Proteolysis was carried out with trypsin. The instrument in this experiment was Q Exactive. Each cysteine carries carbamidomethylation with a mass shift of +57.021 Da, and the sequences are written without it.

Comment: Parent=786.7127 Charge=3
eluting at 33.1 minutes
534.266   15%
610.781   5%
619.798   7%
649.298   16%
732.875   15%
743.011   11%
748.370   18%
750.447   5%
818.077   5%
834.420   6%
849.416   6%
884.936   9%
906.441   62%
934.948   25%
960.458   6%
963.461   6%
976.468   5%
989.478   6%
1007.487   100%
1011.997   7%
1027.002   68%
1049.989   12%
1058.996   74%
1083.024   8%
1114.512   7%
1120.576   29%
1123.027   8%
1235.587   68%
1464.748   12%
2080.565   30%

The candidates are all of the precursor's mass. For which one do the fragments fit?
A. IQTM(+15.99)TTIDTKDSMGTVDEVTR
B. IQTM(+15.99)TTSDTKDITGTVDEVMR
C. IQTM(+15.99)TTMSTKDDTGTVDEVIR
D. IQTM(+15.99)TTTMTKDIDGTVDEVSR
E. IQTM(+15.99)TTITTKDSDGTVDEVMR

Answer: B (IQTM(+15.99)TTSDTKDITGTVDEVMR).

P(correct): 99%
Peak annotations: 534.266 y4; 610.781 b11-H2O(2+); 649.298 y5; 732.875 y13(2+); 748.370 y6; 849.416 y7; 906.441 y8; 934.948 y17(2+); 989.478 y9-H2O; 1007.487 y9; 1027.002 b19(2+); 1049.989 y19-H2O(2+); 1058.996 y19(2+); 1114.512 y20-NH3(2+); 1120.576 y10; 1123.027 y20(2+); 1235.587 y11; 1464.748 y13